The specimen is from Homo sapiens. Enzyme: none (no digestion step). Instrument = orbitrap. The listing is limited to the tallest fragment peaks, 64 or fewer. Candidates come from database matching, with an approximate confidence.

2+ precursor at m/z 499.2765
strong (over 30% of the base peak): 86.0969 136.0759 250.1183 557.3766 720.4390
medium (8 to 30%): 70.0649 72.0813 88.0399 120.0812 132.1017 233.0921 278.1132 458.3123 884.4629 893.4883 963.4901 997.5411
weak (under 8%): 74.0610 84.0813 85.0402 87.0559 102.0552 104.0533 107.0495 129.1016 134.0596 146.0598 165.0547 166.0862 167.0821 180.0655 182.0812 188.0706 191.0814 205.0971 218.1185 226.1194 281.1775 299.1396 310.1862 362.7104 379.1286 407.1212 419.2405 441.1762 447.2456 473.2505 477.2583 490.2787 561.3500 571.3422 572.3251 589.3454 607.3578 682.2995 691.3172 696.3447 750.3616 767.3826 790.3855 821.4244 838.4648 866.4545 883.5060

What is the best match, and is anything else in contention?
NYYVRAVL, 0.99

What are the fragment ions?
* 720.4390 = y6
* 250.1183 = a2
* 136.0759 = Y immonium
* 557.3766 = y5
* 86.0969 = L/I immonium
* 997.5411 = precursor
* 72.0813 = V immonium
* 132.1017 = y1
* 278.1132 = b2
* 458.3123 = y4
* 87.0559 = a1
* 490.2787 = int(YVRA)
* 441.1762 = b3
* 883.5060 = y7
* 767.3826 = b6
* 419.2405 = int(YVR)
* 750.3616 = b6-NH3
* 866.4545 = b7
* 696.3447 = b5